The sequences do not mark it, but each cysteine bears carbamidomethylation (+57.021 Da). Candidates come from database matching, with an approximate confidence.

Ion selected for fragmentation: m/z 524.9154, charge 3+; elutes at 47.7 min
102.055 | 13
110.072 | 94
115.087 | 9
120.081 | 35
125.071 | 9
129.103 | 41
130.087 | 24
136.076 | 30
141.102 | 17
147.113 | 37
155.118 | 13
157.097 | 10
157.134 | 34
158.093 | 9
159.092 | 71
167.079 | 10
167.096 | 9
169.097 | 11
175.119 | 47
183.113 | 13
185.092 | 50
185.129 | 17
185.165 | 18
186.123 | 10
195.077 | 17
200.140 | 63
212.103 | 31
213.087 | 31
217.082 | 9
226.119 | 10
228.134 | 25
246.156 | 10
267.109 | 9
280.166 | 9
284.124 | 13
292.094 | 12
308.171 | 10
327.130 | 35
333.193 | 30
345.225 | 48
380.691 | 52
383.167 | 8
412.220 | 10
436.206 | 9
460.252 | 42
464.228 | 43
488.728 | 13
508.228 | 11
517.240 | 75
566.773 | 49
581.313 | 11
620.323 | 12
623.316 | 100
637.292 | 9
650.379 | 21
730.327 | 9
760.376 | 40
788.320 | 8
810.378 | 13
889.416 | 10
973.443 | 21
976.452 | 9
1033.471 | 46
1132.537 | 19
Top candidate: DPN(+0.98)IVGSEHYDVAR
Estimated confidence: more likely than not, 75%
Other contenders: DPNIVGSEHYDVAR selected as M+1 (less likely, 20%)
Organism: Homo sapiens; Precursor neutral mass: 1571.724 Da
Peak assignments for the first candidate:
175.119 y1+
246.156 y2+
345.225 y3+
460.252 y4+
623.316 y5+
760.376 y6+
380.691 y6++
889.416 y7+
976.452 y8+
488.728 y8++
1033.471 y9+
517.240 y9++
1132.537 y10+
566.773 y10++
213.087 b2+
158.093 y1-NH3+
436.206 y7-H2O++
195.077 b2-H2O+
185.092 a2+
129.103 VG-CO internal
157.097 VG internal
217.082 SE internal
267.109 EH internal
102.055 immonium E
110.072 immonium H
136.076 immonium Y

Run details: The sample was obtained from Homo sapiens. Recorded for this sample: material: liver tissue; method: LC-MS/MS, Q Exactive HF. Tandem mass spectra were obtained by HCD.